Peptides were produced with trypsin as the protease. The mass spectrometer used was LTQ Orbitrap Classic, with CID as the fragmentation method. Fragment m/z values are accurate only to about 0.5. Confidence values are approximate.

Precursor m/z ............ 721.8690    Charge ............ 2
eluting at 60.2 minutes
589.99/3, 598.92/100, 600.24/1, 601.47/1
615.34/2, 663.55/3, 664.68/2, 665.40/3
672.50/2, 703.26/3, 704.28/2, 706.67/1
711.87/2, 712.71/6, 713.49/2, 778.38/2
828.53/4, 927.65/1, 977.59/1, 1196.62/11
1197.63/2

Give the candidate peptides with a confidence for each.
VFPGDVYGTNFVK
How sure: high

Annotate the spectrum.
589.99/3 y11-H2O(2+), 598.92/100 y11(2+), 600.24/1 ?, 601.47/1 ?
615.34/2 b6, 663.55/3 y12-H2O(2+), 664.68/2 ?, 665.40/3 y6
672.50/2 y12(2+), 703.26/3 ?, 704.28/2 ?, 706.67/1 ?
711.87/2 ?, 712.71/6 ?, 713.49/2 ?, 778.38/2 b7
828.53/4 y7, 927.65/1 ?, 977.59/1 ?, 1196.62/11 y11
1197.63/2 ?

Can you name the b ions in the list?
b6 and b7.

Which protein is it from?
Bifunctional 4-hydroxy-2-oxoglutarate aldolase/2-dehydro-3-deoxy-phosphogluconate aldolase (KHY35_01805, A0A943DM64), residues 139 to 151; it is shared, with other genes numbering 3.